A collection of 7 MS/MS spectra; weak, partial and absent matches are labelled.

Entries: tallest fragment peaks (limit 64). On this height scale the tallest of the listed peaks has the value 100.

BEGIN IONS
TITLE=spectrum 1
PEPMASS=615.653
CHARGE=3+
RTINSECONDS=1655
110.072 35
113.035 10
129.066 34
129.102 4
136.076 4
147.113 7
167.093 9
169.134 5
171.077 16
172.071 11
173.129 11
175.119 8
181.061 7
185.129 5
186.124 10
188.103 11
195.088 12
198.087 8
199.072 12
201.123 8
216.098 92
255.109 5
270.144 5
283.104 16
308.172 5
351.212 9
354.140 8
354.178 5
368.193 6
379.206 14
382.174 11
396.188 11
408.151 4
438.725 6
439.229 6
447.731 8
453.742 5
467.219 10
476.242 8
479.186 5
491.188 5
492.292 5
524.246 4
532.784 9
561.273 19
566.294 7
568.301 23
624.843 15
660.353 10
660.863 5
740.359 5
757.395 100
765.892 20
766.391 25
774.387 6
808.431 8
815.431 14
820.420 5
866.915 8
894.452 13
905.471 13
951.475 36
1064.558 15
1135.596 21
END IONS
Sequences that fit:
* TNVN(-nh3)GGAIALGHPVGASGNR 0.70
Identified fragments:
y1 175.119
y6 561.273
y8 757.395
y9^2 447.731
y10^2 476.242
y11 1064.558
y11^2 532.784
y12 1135.596
y12^2 568.301
y13^2 624.843
y17^2 765.892
y18^2 815.431
b2 216.098
y9-H2O^2 438.725
b2-H2O 198.087
b2-NH3 199.072
a2 188.103
internal GA 129.066
internal GH-CO 167.093
internal GN 172.071
internal AI 185.129
internal GH 195.088
internal N(-nh3)GGA 283.104
internal LGH 308.172
internal ALGH 379.206
immonium H 110.072
y9-H2O^2+i 439.229
y17^2+i 766.391

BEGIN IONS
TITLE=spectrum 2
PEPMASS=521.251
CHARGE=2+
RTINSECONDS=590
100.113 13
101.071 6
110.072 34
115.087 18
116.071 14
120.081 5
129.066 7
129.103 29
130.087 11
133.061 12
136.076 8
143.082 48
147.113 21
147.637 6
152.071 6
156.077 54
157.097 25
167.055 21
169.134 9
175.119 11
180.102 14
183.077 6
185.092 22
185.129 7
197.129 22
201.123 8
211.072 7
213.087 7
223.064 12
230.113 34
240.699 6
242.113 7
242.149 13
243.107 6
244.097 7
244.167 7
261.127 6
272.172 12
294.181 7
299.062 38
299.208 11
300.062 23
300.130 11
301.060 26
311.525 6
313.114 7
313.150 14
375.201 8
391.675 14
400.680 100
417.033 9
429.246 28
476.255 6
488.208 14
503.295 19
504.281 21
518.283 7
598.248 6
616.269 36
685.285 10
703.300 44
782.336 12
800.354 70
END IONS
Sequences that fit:
* AAVPSGASTGSH 0.99
Monoisotopic mass: 1040.4887 Da
Identified fragments:
y1 156.077
y2 243.107
y3 300.130
y5 488.208
y7 616.269
y8 703.300
y9 800.354
y9^2 400.680
b2 143.082
b3 242.149
y8-H2O 685.285
y9-H2O 782.336
y9-H2O^2 391.675
a2 115.087
internal GA-CO 101.071
internal GA 129.066
internal PS-CO 157.097
internal VP-CO 169.134
internal PS 185.092
internal VP 197.129
internal PSG 242.113
internal PSGA 313.150
immonium H 110.072

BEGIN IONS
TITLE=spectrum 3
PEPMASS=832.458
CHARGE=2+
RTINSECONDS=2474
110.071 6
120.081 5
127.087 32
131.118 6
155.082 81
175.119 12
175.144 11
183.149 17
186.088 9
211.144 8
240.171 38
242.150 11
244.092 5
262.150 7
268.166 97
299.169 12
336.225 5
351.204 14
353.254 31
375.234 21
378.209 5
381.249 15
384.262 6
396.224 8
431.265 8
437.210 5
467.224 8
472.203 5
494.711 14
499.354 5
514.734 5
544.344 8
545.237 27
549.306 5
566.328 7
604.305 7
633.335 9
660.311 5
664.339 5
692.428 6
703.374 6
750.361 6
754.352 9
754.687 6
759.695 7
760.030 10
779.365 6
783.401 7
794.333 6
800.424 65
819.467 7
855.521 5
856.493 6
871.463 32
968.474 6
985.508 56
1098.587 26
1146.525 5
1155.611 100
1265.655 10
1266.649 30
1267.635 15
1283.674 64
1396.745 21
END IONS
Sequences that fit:
* GPIIQGLNAPVNDLSR 0.99
Monoisotopic mass: 1662.9053 Da
Identified fragments:
y1 175.119
y2 262.150
y3 375.234
y5 604.305
y6 703.374
y7 800.424
y8 871.463
y9 985.508
y10 1098.587
y11 1155.611
y12 1283.674
y13 1396.745
b2 155.082
b3 268.166
b4 381.249
b6 566.328
y7-NH3 783.401
y9-NH3 968.474
y12-H2O 1265.655
y12-NH3 1266.649
y12-H2O^2 633.335
b6-NH3 549.306
a2 127.087
a3 240.171
a4 353.254
internal PI-CO 183.149
internal QG 186.088
internal PI 211.144
internal IQ 242.150
internal IQG 299.169
internal LNAP 396.224

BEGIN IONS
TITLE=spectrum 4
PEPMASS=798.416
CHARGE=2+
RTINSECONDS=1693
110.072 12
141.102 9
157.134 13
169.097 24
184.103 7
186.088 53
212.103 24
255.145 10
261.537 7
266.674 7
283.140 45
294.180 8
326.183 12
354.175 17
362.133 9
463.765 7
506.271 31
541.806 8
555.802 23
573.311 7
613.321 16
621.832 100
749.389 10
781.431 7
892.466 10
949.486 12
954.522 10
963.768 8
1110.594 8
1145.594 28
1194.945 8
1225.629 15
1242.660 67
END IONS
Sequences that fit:
* ANPAPPVGPALGQHGVN 0.90
Monoisotopic mass: 1594.8216 Da
Identified fragments:
y9 892.466
y10 949.486
y12 1145.594
y12^2 573.311
y13 1242.660
y13^2 621.832
b2 186.088
b3 283.140
b4 354.175
y13-NH3 1225.629
y13-NH3^2 613.321
a3 255.145
a4 326.183
internal PA-CO 141.102
internal PA 169.097
internal NP 212.103
internal PPV 294.180
immonium H 110.072

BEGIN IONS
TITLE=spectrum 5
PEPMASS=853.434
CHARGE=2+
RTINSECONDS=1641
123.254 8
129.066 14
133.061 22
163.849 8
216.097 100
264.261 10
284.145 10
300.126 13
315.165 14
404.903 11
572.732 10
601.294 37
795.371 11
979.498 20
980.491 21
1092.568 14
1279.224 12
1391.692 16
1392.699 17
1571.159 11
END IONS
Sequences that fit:
* TNVNGGAIALGHPVGASGN 0.90
Monoisotopic mass: 1704.8543 Da
Identified fragments:
y1 133.061
y7 601.294
y9 795.371
y11 979.498
y12 1092.568
y16 1391.692
b2 216.097
b3 315.165
internal GA 129.066
y16+i 1392.699

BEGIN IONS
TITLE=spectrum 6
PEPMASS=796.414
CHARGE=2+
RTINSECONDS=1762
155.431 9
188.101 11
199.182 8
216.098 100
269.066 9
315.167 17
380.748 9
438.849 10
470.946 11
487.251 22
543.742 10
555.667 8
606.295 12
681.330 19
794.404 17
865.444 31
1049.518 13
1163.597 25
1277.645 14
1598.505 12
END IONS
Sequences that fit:
* TNVNGGAIALGHPVGASG 0.90
Monoisotopic mass: 1590.8114 Da
Identified fragments:
y6 487.251
y8 681.330
y9 794.404
y10 865.444
y14 1163.597
y15 1277.645
b2 216.098
b3 315.167
y7-H2O 606.295
a2 188.101

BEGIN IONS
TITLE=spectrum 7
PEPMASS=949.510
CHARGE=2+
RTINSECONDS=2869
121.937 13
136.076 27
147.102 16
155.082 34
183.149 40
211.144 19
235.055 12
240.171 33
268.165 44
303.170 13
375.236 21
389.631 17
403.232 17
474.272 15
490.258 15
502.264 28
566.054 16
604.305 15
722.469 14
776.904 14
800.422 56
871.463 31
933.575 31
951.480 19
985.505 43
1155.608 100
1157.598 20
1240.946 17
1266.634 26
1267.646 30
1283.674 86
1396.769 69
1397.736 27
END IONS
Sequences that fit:
* AYGPIIQGLNAPVNDLSR 0.99
Monoisotopic mass: 1897.0058 Da
Identified fragments:
y3 375.236
y4 490.258
y5 604.305
y8 871.463
y9 985.505
y11 1155.608
y12 1283.674
y13 1396.769
b5 502.264
b8 800.422
y12-NH3 1266.634
a5 474.272
internal GP 155.082
internal PI-CO 183.149
internal PI 211.144
internal GPI 268.165
immonium Y 136.076
y12-NH3+i 1267.646

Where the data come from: Cleaved with trypsin. Acquisition details: instrument Q Exactive HF, fragmentation HCD.